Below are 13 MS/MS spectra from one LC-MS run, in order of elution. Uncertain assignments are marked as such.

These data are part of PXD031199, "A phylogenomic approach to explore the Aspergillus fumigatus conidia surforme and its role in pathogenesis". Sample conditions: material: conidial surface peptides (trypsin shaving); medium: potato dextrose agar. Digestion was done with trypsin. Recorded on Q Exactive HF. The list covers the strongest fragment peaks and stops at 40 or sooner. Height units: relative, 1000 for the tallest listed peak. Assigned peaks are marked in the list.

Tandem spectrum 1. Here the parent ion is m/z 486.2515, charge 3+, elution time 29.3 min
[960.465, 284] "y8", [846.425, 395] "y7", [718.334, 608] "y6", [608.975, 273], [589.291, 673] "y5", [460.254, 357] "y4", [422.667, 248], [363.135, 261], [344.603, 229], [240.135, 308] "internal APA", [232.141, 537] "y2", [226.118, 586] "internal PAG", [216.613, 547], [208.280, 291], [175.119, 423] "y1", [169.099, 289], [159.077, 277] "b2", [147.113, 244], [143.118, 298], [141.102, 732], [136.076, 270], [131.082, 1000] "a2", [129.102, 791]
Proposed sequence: SAPAGLNKEEVEGR (prob. 99%)
Calculated mass: 1455.7318 Da

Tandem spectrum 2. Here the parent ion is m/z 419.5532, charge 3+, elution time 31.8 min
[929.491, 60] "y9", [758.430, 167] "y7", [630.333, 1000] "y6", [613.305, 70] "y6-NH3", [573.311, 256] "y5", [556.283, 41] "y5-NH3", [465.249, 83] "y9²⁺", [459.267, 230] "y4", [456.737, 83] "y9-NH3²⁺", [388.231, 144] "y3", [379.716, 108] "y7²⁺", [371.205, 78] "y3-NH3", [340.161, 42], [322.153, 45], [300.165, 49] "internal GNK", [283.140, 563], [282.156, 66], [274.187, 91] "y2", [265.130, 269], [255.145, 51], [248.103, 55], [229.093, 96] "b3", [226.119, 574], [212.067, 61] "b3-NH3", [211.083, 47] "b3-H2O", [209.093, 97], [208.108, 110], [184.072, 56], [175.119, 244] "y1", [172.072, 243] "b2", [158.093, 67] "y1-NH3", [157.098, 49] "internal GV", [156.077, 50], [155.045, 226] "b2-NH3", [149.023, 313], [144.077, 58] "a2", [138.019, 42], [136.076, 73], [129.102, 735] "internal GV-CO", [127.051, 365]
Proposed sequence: GNGVGNKGNANVR (prob. 99%)
Calculated mass: 1255.6381 Da

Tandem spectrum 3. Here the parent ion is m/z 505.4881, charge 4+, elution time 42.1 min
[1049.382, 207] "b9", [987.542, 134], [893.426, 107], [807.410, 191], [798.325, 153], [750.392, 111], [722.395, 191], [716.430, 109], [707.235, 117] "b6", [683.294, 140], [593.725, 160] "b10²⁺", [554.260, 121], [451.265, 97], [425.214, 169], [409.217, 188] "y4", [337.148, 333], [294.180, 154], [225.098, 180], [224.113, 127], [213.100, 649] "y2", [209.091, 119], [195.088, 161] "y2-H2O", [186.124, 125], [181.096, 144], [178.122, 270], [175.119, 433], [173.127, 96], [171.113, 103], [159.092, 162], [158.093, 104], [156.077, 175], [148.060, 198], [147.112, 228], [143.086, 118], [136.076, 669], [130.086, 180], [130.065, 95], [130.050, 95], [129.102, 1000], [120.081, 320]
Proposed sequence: DDHSHDVENHIITPPVHG (prob. 85%); or another sequence or form (prob. 15%)
Calculated mass: 2017.9242 Da

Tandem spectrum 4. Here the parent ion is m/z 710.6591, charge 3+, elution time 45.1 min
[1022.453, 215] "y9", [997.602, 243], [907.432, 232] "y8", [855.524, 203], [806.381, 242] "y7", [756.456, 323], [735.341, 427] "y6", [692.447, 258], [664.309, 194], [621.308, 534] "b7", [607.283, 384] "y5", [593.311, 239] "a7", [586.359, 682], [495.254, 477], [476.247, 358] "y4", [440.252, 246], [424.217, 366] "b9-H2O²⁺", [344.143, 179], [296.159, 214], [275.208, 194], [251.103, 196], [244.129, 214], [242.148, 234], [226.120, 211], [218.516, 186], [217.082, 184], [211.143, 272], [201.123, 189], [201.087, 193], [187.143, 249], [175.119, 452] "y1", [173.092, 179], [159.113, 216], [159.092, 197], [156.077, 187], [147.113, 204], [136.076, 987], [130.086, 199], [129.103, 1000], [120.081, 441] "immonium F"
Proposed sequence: GGQAHGLPFNEDTAQMTAER (prob. 90%)
Calculated mass: 2128.9596 Da

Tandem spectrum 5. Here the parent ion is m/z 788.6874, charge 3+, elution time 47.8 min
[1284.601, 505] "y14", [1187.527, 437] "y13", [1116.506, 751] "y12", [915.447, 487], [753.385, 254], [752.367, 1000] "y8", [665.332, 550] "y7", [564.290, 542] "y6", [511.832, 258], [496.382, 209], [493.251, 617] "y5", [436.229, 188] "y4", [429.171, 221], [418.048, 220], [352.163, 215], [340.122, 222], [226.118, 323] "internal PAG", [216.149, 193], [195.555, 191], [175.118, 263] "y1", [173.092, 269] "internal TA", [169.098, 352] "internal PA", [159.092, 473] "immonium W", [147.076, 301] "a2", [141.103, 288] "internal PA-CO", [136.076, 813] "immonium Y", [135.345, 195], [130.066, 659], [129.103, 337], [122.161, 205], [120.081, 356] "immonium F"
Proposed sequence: SSSGGSSAWTATPAGGSYSTAGFGGR (prob. 90%)
Calculated mass: 2363.0414 Da

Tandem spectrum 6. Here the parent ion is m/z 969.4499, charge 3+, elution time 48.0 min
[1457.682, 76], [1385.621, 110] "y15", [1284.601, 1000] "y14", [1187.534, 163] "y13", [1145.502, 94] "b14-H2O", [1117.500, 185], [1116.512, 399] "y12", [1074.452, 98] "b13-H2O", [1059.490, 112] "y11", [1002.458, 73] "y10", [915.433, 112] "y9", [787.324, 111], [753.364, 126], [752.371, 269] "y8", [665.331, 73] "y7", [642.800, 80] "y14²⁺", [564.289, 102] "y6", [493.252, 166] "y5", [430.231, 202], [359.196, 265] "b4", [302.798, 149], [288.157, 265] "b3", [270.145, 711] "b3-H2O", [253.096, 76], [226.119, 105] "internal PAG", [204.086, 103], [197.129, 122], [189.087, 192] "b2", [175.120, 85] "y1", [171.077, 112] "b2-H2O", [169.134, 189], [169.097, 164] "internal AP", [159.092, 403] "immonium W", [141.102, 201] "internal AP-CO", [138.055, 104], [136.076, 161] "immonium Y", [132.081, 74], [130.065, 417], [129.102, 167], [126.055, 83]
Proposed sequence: STVAPSSSSGGSSAWTATPAGGSYSTAGFGGR (prob. 90%)
Calculated mass: 2905.3115 Da

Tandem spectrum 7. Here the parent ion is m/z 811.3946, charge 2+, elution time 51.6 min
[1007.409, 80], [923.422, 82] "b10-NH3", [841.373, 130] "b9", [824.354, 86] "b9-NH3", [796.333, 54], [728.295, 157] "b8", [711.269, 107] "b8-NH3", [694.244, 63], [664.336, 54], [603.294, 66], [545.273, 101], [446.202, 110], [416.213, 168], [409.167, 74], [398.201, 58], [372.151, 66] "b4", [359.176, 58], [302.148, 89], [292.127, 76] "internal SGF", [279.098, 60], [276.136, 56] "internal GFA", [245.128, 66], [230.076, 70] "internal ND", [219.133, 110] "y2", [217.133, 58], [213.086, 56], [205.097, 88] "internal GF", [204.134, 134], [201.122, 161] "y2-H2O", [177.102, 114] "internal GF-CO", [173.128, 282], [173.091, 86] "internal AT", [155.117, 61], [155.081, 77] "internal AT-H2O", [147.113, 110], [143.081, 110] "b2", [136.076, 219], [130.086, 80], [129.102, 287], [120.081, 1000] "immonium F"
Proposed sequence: AANDGGNQIVSGFATVT (prob. 90%)
Calculated mass: 1620.7744 Da

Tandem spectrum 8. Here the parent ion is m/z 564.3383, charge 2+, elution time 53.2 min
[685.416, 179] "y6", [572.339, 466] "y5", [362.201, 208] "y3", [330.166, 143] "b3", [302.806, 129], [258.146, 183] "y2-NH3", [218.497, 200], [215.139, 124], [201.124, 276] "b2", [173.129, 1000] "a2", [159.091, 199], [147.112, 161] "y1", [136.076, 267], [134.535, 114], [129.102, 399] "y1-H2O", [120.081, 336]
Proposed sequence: SLEILPLSQK (prob. 99%)
Calculated mass: 1126.6598 Da

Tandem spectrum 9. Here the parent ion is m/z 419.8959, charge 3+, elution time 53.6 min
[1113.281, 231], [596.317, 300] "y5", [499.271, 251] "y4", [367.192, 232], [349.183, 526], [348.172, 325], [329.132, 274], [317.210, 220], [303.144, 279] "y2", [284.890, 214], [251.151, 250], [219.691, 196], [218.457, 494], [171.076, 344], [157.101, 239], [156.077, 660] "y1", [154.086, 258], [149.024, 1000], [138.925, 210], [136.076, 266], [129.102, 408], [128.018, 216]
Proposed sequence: NTVIHPPPVFH (prob. 85%); or another sequence or form (prob. 15%)
Calculated mass: 1256.6666 Da

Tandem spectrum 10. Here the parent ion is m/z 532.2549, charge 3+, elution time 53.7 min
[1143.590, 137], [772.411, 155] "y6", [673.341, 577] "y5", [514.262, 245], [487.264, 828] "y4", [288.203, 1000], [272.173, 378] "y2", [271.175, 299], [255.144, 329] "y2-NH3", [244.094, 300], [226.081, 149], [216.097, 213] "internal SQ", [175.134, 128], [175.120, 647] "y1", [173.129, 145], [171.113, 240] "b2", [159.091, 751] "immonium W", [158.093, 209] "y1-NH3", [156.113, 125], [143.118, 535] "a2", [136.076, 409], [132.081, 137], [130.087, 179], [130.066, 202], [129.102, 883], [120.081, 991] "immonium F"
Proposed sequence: AVSSSFEDVWSQPR (prob. 90%)
Calculated mass: 1593.7423 Da

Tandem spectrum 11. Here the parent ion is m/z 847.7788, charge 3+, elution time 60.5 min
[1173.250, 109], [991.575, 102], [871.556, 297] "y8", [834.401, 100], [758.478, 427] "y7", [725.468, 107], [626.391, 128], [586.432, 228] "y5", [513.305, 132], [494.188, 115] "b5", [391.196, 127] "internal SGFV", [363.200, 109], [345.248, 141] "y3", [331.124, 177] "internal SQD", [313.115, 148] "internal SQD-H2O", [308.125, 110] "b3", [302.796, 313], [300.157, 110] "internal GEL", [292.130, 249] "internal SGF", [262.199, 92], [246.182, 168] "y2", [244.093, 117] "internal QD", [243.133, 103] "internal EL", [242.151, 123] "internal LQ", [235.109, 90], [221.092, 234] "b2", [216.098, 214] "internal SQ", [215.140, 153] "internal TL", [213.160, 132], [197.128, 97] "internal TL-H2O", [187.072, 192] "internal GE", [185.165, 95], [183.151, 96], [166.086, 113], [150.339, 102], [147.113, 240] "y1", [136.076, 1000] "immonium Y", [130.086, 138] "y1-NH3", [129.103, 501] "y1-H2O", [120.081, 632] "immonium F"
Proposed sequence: YGSGELSGFVSQDTLQIGDLKVVK at M+1 (prob. 90%)
Calculated mass: 2539.3170 Da

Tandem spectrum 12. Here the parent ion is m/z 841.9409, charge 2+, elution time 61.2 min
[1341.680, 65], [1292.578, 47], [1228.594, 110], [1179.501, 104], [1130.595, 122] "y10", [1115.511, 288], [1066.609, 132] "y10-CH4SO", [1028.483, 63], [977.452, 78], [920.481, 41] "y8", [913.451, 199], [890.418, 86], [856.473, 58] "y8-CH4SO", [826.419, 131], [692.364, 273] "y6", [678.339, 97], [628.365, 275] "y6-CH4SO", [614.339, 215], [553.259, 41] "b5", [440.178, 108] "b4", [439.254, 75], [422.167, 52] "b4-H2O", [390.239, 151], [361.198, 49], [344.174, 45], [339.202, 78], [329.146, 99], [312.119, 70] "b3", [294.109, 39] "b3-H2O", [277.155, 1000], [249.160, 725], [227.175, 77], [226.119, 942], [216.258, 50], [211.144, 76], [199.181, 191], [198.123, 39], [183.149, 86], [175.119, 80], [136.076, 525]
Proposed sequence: [Formyl]-GEPQLPLLDPSM[Oxidation]TIK (prob. 35%); or another sequence or form (prob. 65%)

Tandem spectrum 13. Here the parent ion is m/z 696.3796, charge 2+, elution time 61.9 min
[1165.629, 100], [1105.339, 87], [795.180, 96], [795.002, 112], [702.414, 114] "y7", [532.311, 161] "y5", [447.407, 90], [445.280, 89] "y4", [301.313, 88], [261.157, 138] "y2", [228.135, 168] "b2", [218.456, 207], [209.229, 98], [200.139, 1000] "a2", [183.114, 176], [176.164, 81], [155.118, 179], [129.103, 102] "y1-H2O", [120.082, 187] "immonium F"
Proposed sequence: NIFDSLGLSALNK (prob. 90%)
Calculated mass: 1390.7456 Da